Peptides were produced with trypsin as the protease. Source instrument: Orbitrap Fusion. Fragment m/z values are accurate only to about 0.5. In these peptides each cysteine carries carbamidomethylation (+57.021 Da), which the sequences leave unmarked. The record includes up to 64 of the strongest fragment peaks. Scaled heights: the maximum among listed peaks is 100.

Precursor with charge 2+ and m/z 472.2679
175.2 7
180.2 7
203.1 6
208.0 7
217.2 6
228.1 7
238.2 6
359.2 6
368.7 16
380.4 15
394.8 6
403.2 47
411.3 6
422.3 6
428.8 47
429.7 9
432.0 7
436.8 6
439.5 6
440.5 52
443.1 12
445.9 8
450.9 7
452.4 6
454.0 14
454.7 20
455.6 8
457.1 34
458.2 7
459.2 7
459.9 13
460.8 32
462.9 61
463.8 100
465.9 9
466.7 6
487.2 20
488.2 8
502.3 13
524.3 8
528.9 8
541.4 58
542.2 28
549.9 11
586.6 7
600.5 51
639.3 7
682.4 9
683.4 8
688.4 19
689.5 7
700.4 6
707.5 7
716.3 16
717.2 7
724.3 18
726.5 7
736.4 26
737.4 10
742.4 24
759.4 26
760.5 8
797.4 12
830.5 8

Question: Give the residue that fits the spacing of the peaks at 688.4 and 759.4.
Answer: The observed gap, 71.0, agrees with the residue mass of alanine (A), 71.0.

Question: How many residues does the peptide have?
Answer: The peptide has 9 residues.

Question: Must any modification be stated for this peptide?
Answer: Yes - oxidation on M4.

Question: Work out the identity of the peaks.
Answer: y5 541.4, y6 688.4, y7 759.4, y7(2+) 380.4, y8(2+) 428.8, b4 403.2, b7 726.5, b8 797.4, y5-NH3 524.3, y7-NH3 742.4, b3-H2O 238.2, a3 228.1, precursor-H2O(2+) 462.9, y5 M+1 542.2, y6 M+1 689.5, y7 M+1 760.5

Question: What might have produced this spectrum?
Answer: SPAM(ox)PILAK (firm, 99%)

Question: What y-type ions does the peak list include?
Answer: y5, y6, y7 and y8.

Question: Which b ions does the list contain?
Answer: b4, b7 and b8.